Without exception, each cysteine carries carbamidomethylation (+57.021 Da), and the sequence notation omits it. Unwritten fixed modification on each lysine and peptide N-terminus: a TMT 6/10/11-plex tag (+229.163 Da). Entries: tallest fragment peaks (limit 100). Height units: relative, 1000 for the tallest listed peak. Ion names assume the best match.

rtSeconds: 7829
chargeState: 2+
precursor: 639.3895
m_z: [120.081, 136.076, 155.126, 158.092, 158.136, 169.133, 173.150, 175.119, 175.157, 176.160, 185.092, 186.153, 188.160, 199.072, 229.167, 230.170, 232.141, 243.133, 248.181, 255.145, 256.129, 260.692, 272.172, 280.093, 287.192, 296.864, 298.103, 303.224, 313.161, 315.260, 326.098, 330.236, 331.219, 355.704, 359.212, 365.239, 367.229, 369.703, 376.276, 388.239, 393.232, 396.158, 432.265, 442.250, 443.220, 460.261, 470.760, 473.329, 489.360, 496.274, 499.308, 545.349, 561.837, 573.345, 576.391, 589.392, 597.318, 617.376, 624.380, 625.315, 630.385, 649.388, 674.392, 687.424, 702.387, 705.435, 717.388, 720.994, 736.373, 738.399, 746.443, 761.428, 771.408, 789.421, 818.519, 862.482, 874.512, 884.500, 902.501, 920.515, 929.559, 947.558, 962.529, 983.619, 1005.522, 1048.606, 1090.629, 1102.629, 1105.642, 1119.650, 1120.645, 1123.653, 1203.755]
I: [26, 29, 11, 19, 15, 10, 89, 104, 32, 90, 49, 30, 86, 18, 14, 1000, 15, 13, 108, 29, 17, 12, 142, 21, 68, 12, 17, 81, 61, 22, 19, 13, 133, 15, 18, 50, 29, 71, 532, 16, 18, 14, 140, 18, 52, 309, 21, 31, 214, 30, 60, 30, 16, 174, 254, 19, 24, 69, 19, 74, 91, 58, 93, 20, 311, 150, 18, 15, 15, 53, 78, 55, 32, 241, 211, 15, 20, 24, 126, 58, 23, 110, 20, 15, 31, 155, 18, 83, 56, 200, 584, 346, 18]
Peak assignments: 230.170 = tag ion; 376.276 = y1; 702.387 = b4; 460.261 = b2; 576.391 = y3; 789.421 = b5; 489.360 = y2; 818.519 = y5; 573.345 = b3; 705.435 = y4; 432.265 = a2; 331.219 = b1; 902.501 = b6; 947.558 = y6; 674.392 = a4; 630.385 = precursor-H2O++; 303.224 = a1; 761.428 = a5; 771.408 = b5-H2O; 545.349 = a3; 884.500 = b6-H2O; 929.559 = y6-H2O; 687.424 = y4-H2O; 874.512 = a6; 442.250 = b2-H2O
Top hit: TELESLK
Assignment confidence: 0.99
Mods: only the fixed ones; Share of listed intensity explained: 54%; Cleavages seen: 6 of 6; Source protein: Golgin subfamily A member 4 (GOLGA4, Q13439); Precursor neutral mass: 1276.764 Da

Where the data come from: The sample was prepared from Homo sapiens. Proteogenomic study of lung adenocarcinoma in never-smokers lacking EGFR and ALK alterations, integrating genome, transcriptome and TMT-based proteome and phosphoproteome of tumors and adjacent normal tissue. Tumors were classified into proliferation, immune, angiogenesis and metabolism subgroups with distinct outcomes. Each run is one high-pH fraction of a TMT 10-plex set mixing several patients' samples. The sample was digested using trypsin. For these measurements the instrument was Q Exactive and fragmentation was done by HCD.